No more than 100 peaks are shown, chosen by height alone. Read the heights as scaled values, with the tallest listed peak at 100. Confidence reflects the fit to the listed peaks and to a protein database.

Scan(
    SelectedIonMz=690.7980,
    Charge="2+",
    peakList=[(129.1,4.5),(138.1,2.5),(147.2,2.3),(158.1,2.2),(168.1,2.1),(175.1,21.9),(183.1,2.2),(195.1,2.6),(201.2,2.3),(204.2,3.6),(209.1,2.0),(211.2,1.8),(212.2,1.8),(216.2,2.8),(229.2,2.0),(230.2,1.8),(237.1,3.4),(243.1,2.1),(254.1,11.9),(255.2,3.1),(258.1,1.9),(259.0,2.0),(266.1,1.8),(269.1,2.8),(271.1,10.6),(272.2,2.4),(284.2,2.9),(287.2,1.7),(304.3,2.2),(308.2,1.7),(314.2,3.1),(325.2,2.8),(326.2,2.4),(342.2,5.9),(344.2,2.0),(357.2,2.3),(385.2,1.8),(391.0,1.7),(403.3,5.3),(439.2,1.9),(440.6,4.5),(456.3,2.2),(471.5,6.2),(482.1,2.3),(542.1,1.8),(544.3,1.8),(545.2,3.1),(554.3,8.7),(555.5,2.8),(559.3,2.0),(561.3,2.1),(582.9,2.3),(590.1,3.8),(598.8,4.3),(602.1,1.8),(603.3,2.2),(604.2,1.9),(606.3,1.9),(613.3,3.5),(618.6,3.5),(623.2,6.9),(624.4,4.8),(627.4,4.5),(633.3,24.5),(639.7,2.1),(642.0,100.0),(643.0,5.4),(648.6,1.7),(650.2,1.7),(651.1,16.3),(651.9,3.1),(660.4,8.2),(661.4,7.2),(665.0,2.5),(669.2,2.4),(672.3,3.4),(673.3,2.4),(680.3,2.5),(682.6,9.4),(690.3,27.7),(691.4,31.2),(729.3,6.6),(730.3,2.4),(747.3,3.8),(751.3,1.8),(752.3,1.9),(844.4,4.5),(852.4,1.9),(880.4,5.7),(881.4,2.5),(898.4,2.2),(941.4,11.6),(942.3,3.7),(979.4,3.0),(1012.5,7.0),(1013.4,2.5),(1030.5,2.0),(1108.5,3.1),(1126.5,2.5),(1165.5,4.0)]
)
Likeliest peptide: NRAPDS[Phospho]GAEVER
Confidence: 99%
Modifications: phosphorylation on S6
Chemical formula: C51H86N19O24P
Monoisotopic mass: 1379.5831 Da
Explained intensity: 47%
Backbone bonds with an ion: 8 of 11
From protein: Microtubule-associated protein 1A (Map1a, Q9QYR6)
Position in protein: 606-617
Fragment assignments: 158.1 -> y1-NH3; 175.1 -> y1; 243.1 -> a2; 254.1 -> b2-NH3; 271.1 -> b2; 304.3 -> y2; 314.2 -> a3; 325.2 -> b3-NH3; 342.2 -> b3; 403.3 -> y3; 554.3 -> b5; 603.3 -> y5; 623.2 -> b6-H3PO4; 642.0 -> precursor-H3PO4++; 660.4 -> y6; 680.3 -> b7-H3PO4; 682.6 -> precursor-NH3++; 729.3 -> y7-H3PO4; 730.3 -> y7-H3PO4 M+1; 751.3 -> b8-H3PO4; 844.4 -> y8-H3PO4; 880.4 -> b9-H3PO4; 881.4 -> b9-H3PO4 M+1; 941.4 -> y9-H3PO4; 979.4 -> b10-H3PO4; 1012.5 -> y10-H3PO4; 1013.4 -> y10-H3PO4 M+1; 1108.5 -> b11-H3PO4

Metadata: Species of origin: Mus musculus. Experimental condition: material: spinal cord lysate; extract: SDS-PAGE gel slice, in-gel trypsin digest. Analysis was carried out on Orbitrap Fusion Lumos. Fragment masses are of low resolution, good to about 0.5 m/z.